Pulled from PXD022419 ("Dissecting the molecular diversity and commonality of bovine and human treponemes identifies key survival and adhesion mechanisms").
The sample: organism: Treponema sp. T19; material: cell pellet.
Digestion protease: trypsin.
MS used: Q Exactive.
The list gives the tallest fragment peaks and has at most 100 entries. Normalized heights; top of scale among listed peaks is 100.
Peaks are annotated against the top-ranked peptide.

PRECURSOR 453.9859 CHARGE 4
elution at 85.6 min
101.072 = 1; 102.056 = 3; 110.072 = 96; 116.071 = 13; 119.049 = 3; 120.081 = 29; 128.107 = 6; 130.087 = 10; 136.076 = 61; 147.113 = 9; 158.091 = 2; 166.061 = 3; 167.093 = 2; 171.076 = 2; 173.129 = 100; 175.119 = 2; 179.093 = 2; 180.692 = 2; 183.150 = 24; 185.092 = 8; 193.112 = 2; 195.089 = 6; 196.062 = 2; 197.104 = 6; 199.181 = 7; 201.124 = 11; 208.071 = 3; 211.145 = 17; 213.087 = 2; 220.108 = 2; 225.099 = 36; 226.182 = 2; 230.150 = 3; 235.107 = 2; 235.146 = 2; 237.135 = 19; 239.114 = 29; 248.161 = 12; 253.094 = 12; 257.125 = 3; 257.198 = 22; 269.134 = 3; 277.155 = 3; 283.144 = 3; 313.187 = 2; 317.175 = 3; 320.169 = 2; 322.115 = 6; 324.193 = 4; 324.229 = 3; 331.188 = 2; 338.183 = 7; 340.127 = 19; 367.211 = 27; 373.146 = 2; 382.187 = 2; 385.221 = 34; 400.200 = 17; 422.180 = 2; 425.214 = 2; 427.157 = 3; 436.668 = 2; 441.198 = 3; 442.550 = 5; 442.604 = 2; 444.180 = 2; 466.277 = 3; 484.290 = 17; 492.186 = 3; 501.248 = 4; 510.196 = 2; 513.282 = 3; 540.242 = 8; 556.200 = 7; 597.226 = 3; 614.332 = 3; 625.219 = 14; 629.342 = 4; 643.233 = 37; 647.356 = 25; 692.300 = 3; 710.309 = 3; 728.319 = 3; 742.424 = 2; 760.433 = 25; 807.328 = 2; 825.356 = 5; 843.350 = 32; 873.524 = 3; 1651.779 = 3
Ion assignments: 147.113 y1 | 248.161 y2 | 385.221 y3 | 193.112 y3++ | 484.290 y4 | 647.356 y5 | 760.433 y6 | 873.524 y7 | 324.193 y8+++ | 201.124 b2 | 425.214 b4 | 540.242 b5 | 728.319 b7 | 843.350 b8 | 422.180 b8++ | 130.087 y1-NH3 | 230.150 y2-H2O | 116.071 y2-NH3++ | 367.211 y3-H2O | 466.277 y4-H2O | 629.342 y5-H2O | 742.424 y6-H2O | 710.309 b7-H2O | 173.129 a2 | 183.150 internal PL-CO | 185.092 internal DP-CO | 197.104 internal SH-CO | 211.145 internal PL | 213.087 internal DP | 225.099 internal SH | 237.135 internal VH | 239.114 internal HT | 253.094 internal HD | 277.155 internal LY | 320.169 internal LSH-H2O | 322.115 internal SHD-H2O | 324.229 internal PLL | 338.183 internal LSH | 340.127 internal SHD | 400.200 internal YVH | 427.157 internal SHDS | 501.248 internal YVHT | 513.282 internal LYVH | 110.072 H immonium | 136.076 Y immonium
First choice: SLSHDSTDPLLYVHTK
Chance of being right: 0.98
Not ruled out: none in contention
Precursor error: +5.0 ppm
Share of listed intensity explained: 77%
Source protein: Chaperone protein HtpG (htpG, A0AA87NRT2)
Position in protein: 266-281
Measured neutral mass: 1811.914 Da